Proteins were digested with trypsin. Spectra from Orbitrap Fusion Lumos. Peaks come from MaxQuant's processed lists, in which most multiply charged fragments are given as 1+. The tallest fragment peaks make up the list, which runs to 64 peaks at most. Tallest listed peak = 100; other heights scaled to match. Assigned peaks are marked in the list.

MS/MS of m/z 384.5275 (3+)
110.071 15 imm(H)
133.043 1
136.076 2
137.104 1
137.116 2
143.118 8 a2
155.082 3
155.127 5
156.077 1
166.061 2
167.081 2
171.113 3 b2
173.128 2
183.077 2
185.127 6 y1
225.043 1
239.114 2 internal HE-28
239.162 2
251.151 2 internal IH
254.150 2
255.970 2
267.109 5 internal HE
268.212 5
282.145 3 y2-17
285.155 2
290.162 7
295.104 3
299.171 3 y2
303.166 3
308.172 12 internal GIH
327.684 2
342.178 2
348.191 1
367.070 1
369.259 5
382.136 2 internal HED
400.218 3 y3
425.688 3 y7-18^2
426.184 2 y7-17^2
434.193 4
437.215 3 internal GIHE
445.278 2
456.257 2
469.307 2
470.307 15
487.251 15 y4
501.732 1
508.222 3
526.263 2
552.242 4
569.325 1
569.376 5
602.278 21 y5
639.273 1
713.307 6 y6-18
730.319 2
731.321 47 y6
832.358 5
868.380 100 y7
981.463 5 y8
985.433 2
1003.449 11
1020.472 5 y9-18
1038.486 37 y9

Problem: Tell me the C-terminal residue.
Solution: R, that is, arginine.

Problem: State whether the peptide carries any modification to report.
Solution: Yep: a heavy SILAC label on R10.

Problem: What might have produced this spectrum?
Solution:
#1 LGIHEDSTNR(+10.01), 0.99

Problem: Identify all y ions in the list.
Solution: y1, y2, y3, y4, y5, y6, y7, y8 and y9.

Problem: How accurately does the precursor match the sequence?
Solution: The computed m/z is 384.5275; the error is therefore 0.0 ppm.